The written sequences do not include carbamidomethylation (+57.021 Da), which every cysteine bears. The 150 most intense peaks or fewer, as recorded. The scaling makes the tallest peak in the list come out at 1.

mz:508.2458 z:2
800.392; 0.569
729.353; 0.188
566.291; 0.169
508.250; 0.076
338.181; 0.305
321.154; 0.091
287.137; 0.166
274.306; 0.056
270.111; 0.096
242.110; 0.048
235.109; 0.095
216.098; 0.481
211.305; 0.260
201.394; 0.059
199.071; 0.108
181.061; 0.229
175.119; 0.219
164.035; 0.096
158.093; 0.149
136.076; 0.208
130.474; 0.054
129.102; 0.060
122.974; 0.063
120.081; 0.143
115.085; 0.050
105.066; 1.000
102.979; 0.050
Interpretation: SQAYVEYR
Reliability: very strong
Next best: none
Monoisotopic mass: 1014.4771 Da
Precursor error: -0.0 ppm
Matched intensity: 56%
Protein's organism: Cupriavidus necator
Measured neutral mass: 1014.477 Da
Fragment annotation:
800.39  y6
216.10  b2
338.18  y2
175.12  y1
136.08  immonium Y
729.35  y5
566.29  y4
287.14  b3
158.09  y1-17
199.07  b2-17
270.11  b3-17
235.11  internal AY
321.15  y2-17

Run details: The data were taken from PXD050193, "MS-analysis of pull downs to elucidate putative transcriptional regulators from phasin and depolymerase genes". Source organism: Cupriavidus necator H16. Sample conditions: strain: Re2058/pCB113 (derived from H16); material: promoter pull-down eluate from crude protein extract; medium: mineral salts medium with canola oil and urea; treatment: promoter DNA pull-down. Digest: trypsin. Instrument: Q Exactive HF. Fragment peaks have been charge-reduced to 1+ wherever their charge could be determined.